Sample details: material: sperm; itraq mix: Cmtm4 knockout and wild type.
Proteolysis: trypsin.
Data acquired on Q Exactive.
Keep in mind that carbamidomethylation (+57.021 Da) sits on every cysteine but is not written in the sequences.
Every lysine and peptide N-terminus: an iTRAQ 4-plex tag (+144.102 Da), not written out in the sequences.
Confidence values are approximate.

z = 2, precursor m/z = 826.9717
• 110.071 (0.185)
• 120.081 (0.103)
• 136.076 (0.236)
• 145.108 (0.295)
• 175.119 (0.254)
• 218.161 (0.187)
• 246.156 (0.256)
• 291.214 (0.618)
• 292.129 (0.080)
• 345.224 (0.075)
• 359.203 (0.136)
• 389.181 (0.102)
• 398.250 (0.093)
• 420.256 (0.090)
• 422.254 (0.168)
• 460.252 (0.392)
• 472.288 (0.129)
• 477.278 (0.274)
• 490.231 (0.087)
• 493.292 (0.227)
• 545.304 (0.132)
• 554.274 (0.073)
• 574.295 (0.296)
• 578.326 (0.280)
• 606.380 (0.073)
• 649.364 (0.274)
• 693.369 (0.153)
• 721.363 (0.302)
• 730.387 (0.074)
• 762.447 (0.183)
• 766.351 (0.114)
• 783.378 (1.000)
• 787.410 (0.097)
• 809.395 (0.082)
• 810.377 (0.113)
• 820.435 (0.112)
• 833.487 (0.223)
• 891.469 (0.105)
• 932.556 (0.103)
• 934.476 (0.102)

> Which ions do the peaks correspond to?
y1 +K = 291.214, y2 +M = 422.254, y3 +A = 493.292, y4 +I = 606.380, b4 = 545.304, b6 +GQ = 730.387, b7 +G = 787.410, b8 +F = 934.476, b3-18 = 398.250, F immonium = 120.081, cleaved tag = 145.108

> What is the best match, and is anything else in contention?
IGTEGQGFLIAMK [90%]